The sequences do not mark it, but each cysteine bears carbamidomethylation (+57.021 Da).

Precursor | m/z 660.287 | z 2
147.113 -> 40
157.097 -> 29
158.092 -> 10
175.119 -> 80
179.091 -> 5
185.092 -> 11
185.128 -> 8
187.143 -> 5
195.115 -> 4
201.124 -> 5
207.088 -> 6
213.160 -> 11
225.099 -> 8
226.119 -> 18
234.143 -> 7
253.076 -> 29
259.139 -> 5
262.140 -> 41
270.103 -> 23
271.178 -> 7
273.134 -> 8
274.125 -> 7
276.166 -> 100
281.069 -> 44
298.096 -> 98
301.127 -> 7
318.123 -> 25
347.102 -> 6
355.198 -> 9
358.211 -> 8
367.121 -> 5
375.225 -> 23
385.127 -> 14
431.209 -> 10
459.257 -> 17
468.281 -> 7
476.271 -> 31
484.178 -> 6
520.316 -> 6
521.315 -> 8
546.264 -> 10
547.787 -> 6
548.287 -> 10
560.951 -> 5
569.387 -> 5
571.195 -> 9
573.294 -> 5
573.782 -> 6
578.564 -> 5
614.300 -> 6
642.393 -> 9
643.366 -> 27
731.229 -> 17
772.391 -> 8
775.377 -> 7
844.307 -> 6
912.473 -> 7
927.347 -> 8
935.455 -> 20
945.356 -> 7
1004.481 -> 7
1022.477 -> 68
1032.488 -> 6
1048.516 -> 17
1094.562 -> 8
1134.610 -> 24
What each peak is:
| m/z | ion |
|---|---|
| 147.113 | y1 +K |
| 262.140 | y2 +D |
| 375.225 | y3 +L |
| 476.271 | y4 +T |
| 935.455 | y8 |
| 1022.477 | y9 +S |
| 298.096 | b2 +CH |
| 385.127 | b3 +S |
| 571.195 | b5 +GE |
| 731.229 | b6 +C |
| 844.307 | b7 +I |
| 945.356 | b8 +T |
| 431.209 | y7-NH3 2+ |
| 1004.481 | y9-H2O |
| 367.121 | b3-H2O |
| 927.347 | b8-H2O |
| 270.103 | a2 |
| 347.102 | internal-GEC |
Top candidate: CHSGECITLDK
Confidence: confident
Not ruled out: n/a
Mods: only the fixed ones | Chemical formula: C52H86N16O20S2 | Theoretical neutral mass: 1318.5646 Da | Explained intensity: 39% | Backbone bonds with an ion: 8 of 10 | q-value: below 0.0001 | From protein: Low-density lipoprotein receptor (LDLR, P01130) | Neutral mass: 1318.559 Da | Residues the ladder does not order: C1-H2, G4-E5

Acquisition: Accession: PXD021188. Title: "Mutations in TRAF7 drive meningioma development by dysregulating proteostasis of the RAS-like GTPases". Sample: Homo sapiens. Tryptic digests of meningeal cells; about 3 µg peptides on an Ultimate 3000 RSLCnano with in-house C18 column and 140 min gradient, coupled to a Q Exactive HF; data-dependent top-16 acquisition, positive mode, HCD. Recorded for this sample: material: primary meningeal cells; extract: tryptic digest, total proteome. For digestion, trypsin was used. Acquired on Q Exactive HF.